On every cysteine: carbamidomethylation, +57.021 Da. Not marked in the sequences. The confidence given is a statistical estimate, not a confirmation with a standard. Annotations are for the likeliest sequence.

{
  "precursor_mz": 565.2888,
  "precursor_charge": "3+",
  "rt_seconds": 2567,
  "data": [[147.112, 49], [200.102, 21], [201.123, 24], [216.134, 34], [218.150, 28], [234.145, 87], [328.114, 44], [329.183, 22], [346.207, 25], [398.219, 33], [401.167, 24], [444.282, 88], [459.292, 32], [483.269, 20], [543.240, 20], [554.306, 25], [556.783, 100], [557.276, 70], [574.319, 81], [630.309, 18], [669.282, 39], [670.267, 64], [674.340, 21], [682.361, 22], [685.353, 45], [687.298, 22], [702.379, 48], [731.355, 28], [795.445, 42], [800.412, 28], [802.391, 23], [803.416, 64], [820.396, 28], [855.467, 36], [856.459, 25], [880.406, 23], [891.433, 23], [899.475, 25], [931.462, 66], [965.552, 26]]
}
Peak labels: 147.112 (y1), 218.150 (y2), 346.207 (y3), 459.292 (y4), 574.319 (y5), 702.379 (y6), 803.416 (y7), 398.219 (b3), 820.396 (b7), 891.433 (b8), 201.123 (y2-NH3), 329.183 (y3-NH3), 685.353 (y6-NH3), 856.459 (y8-H2O), 731.355 (b6-H2O), 802.391 (b7-H2O)
Possible peptides:
- FLHTYSAATQDLQAK (confidence 99%)
Mods: none
Calculated mass: 1692.8471 Da
Precursor mass error: -1.5 ppm
Share of listed intensity explained: 38%
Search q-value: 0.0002
Protein: GPI ethanolamine phosphate transferase 3, catalytic subunit (PIGO, Q8TEQ8)
Protein positions: 377-391
Protein's organism: Homo sapiens
Measured neutral mass: 1692.845 Da
Order not fixed by the main ion series: F1-H3, T4-A7

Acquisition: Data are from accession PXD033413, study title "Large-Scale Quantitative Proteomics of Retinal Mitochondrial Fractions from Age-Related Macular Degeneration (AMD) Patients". Sample source (organism): Homo sapiens. Experimental condition: material: retinal pigment epithelium, organelle-enriched fraction; clinical group: no AMD (Minnesota Grading System stage 1). The peptides come from proteins digested with trypsin. Source instrument: Orbitrap Fusion Lumos.